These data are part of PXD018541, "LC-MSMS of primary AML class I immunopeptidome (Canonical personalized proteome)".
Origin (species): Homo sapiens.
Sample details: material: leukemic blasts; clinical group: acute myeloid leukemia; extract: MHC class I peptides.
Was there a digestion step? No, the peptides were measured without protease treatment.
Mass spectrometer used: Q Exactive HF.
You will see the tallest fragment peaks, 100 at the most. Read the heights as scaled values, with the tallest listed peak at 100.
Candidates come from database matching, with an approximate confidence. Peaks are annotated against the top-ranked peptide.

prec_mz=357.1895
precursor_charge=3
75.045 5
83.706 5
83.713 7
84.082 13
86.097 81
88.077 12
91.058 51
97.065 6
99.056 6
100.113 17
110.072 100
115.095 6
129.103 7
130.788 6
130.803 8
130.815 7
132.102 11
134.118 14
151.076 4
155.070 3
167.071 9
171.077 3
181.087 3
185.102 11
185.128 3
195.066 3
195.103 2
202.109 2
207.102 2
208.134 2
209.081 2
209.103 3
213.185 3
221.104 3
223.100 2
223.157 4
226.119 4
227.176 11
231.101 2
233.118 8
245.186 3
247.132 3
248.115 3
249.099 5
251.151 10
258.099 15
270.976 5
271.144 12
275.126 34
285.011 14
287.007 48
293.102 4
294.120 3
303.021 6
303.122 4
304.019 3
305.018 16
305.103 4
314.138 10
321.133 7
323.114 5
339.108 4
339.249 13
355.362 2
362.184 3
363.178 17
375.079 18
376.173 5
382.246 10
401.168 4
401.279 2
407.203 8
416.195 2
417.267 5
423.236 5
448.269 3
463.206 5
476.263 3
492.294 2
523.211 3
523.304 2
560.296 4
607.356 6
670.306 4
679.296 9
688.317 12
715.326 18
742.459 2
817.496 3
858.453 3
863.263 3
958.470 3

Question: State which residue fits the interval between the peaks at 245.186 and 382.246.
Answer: Subtraction gives 137.060, which matches the residue mass of histidine (H) (137.059).

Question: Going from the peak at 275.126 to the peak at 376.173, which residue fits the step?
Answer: Difference 101.047, in line with threonine (T) (residue mass 101.048).

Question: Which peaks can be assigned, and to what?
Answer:
86.097,immonium L/I
110.072,immonium H
132.102,y1
223.100,b4-H2O++
227.176,y2-H2O
245.186,y2
247.132,a2
275.126,b2
363.178,PQH internal
376.173,b3
382.246,y3
463.206,b4
476.263,PQHL internal
492.294,y4-H2O
607.356,y5
670.306,b6-H2O
688.317,b6

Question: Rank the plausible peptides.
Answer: HHTSPQHLL
Confidence in the match: 0.99
Next best: -